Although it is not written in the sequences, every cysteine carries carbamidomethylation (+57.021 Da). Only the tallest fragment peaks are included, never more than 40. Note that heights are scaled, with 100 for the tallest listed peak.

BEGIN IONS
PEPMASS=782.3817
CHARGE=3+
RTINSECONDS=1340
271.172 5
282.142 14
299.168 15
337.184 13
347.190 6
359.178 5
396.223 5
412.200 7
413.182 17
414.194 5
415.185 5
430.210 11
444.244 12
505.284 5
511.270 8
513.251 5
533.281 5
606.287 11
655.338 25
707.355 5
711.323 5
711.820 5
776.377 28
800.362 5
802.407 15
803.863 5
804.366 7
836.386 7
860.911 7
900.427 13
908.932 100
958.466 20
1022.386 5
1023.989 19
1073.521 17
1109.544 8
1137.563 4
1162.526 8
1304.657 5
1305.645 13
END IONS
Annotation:
347.190,y3
444.244,y4
655.338,y6
802.407,y7
711.323,y12++
803.863,y14++
908.932,y16++
958.466,y17++
1023.989,y18++
1073.521,y19++
299.168,b3
430.210,b4
282.142,b3-NH3
412.200,b4-H2O
413.182,b4-NH3
511.270,b5-H2O
271.172,a3
776.377,parent-H2O+++
396.223,internal PLGQ
533.281,internal PLGQH
711.820,y12++ M+1
804.366,y14++ M+1
Leading candidate: QAVMVPLGQHSEEHFPNPEAK (99%)
Mods: none; Molecular formula: C103H157N29O32S; Monoisotopic mass: 2344.1270 Da; Precursor error: -1.6 ppm; Share of listed intensity explained: 73%; Backbone bonds with an ion: 10 of 20; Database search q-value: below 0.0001; Organism: Mus musculus; Observed mass: 2344.123 Da; Residues the ladder does not order: Q1-A2, P6-L7, G8-Q9, H10-H14, P16-N17, E19-K21

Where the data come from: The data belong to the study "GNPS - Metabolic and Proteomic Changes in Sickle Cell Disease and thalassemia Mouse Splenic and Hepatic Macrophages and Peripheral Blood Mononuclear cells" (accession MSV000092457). Species of origin: Mus musculus. The peptides result from digestion with trypsin. The spectra were recorded on timsTOF Pro 2.